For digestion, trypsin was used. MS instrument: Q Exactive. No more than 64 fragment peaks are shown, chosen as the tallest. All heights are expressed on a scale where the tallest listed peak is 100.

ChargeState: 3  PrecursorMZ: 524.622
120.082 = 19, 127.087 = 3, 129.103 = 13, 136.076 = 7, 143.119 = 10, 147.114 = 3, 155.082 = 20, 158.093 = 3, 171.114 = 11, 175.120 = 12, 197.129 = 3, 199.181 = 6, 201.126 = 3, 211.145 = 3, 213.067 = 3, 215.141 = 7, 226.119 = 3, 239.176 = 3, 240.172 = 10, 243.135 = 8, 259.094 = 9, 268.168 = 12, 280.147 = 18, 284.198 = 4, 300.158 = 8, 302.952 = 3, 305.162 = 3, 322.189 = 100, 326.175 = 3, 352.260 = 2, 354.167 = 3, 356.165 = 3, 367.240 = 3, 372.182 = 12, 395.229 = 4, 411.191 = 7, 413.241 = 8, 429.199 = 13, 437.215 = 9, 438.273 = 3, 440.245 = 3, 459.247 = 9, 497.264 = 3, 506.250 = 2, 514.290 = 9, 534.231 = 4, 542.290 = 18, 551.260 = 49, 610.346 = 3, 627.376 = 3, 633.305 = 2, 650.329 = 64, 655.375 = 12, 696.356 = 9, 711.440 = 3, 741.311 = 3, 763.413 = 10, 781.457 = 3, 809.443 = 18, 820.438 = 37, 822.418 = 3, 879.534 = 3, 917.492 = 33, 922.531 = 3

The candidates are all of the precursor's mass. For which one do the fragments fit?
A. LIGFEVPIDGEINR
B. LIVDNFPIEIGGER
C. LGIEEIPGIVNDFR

Answer: C

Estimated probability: 99%
Assigned peaks:
120.082  F immonium
127.087  internal PG-28
143.119  a2
155.082  internal PG
158.093  y1-17
171.114  b2
175.120  y1
211.145  internal IP
215.141  internal IE-28
243.135  internal IE
259.094  internal EE
268.168  internal IPG
284.198  b3
300.158  internal GIE
305.162  y2-17
322.189  y2
395.229  b4-18
413.241  b4
429.199  internal GIEE
437.215  y3
459.247  y8^2
514.290  a5
534.231  y4-17
542.290  b5
551.260  y4
627.376  a6
633.305  y5-17
650.329  y5
655.375  b6
763.413  y6
809.443  b8
820.438  y7
917.492  y8
922.531  b9